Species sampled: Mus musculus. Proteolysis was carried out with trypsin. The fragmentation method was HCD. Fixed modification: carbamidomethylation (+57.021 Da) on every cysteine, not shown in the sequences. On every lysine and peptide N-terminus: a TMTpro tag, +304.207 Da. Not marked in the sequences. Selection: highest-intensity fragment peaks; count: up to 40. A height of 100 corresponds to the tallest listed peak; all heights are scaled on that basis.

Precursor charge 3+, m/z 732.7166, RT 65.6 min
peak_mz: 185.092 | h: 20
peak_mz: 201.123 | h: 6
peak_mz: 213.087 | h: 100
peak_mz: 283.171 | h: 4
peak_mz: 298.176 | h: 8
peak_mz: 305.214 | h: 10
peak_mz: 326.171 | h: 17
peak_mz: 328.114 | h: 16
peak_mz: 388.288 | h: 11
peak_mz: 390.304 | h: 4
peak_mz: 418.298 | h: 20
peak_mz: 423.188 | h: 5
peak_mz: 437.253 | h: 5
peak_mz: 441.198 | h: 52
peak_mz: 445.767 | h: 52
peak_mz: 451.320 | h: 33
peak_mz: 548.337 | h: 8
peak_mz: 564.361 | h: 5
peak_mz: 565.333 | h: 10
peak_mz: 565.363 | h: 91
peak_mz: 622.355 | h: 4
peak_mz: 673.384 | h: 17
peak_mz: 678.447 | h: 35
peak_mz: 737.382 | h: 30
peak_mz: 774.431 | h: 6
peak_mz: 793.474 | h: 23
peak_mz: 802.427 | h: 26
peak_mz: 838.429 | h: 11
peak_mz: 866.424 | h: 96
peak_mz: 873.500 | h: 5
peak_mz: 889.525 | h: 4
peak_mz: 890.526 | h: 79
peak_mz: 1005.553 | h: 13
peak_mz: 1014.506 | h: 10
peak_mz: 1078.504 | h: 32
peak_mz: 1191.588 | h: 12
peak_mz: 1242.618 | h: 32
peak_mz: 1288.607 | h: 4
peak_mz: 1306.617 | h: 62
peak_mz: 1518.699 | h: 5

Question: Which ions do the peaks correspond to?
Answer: 451.320 y1 +K | 565.363 y2 +N | 678.447 y3 +I | 793.474 y4 +D | 890.526 y5 +P | 445.767 y5++ | 1005.553 y6 +D | 418.298 b1 +L | 565.333 b2 +M(ox) | 622.355 b3 +G | 737.382 b4 +D | 866.424 b5 +E | 1078.504 b7 +PD | 1191.588 b8 +L | 1306.617 b9 +D | 1518.699 b11 +PD | 548.337 y2-NH3 | 873.500 y5-NH3 | 437.253 y5-NH3++ | 673.384 b4-CH4SO | 802.427 b5-CH4SO | 1014.506 b7-CH4SO | 1242.618 b9-CH4SO | 1288.607 b9-H2O | 390.304 a1 | 838.429 a5 | 185.092 int(PD-CO) | 213.087 int(PD) | 326.171 int(PDL) | 328.114 int(DPD) | 441.198 int(PDLD) | 305.214 tag ion

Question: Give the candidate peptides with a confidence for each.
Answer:
#1 LM(ox)GDEPDLDPDINK [almost certain]

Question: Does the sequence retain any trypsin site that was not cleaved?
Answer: The peptide contains none.

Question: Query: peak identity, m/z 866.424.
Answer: For m/z 866.424, the assignment is b5: the first 5 residues (LMGDE), charge 1+.